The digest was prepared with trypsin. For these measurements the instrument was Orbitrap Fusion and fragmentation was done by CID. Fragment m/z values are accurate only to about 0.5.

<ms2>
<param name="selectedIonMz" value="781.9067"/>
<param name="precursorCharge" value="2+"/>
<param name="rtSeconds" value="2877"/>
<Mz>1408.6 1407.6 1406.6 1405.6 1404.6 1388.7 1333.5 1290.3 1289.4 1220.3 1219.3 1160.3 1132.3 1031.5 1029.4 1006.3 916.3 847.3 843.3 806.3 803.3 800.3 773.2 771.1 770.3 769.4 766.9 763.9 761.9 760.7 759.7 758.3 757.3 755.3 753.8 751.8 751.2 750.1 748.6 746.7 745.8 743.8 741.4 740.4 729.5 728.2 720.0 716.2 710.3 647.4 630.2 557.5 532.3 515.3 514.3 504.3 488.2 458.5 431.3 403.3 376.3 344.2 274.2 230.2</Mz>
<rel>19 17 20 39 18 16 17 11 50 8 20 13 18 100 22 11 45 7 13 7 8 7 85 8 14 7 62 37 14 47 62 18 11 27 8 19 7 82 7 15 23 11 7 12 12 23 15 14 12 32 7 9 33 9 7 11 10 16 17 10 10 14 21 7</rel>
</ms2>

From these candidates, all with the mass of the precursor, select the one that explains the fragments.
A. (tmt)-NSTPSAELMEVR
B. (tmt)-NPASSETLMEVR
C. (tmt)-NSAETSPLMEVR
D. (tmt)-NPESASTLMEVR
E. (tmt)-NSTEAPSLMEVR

Choice A, (tmt)-NSTPSAELMEVR. How many b and y ions does each candidate match? 16 for A, 11 for B, 12 for C, 12 for D and 14 for E.

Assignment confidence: 99%
What each peak is: 274.2 -> y2 | 344.2 -> b1 | 403.3 -> y3 or a2 | 431.3 -> b2 | 504.3 -> a3 | 514.3 -> b3-H2O | 515.3 -> b3-NH3 | 532.3 -> b3 | 630.2 -> y5-NH3 | 647.4 -> y5 | 716.2 -> b5 | 758.3 -> y6-H2O | 769.4 -> b6-H2O | 770.3 -> b6-NH3 | 771.1 -> b6-NH3 iso1 | 773.2 -> precursor-H2O 2+ | 847.3 -> y7 | 916.3 -> b7 | 1029.4 -> b8 | 1031.5 -> y9 | 1132.3 -> y10 | 1160.3 -> b9 | 1219.3 -> y11 | 1220.3 -> y11 iso1 | 1289.4 -> b10 | 1290.3 -> b10 iso1 | 1388.7 -> b11